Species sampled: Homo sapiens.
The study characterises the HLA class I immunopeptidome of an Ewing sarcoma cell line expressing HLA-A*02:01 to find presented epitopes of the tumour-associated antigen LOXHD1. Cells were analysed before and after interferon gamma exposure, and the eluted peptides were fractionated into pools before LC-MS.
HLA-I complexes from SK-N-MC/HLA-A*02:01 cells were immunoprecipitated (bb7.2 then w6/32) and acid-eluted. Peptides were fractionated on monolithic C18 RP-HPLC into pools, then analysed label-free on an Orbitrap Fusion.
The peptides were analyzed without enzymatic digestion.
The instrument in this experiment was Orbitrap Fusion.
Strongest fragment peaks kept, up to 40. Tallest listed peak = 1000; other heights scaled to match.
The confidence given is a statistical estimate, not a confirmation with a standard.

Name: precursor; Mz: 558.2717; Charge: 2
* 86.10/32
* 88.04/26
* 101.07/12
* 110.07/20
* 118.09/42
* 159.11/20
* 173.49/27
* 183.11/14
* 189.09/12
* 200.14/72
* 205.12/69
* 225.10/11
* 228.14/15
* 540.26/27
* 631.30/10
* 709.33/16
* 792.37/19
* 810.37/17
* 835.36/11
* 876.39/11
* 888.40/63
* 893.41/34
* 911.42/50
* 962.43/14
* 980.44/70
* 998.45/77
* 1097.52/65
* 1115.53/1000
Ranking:
* NLQEHSTTSV	99%
Molecular formula: C45H74N14O19
Monoisotopic mass: 1114.5255 Da
Backbone bonds with an ion: 6 of 9
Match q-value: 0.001
Protein match: Lysine-specific demethylase 9 (RSBN1, Q5VWQ0)
Residues whose order the peaks leave open: N1-L2, Q3-E4, H5-S6
Labelled peaks:
86.10: L/I immonium
101.07: Q immonium
110.07: H immonium
118.09: y1
200.14: a2
205.12: y2
228.14: b2
631.30: y6
709.33: b6
792.37: b7-H2O
810.37: b7
888.40: y8
893.41: b8-H2O
911.42: b8
980.44: b9-H2O
998.45: b9
1115.53: prec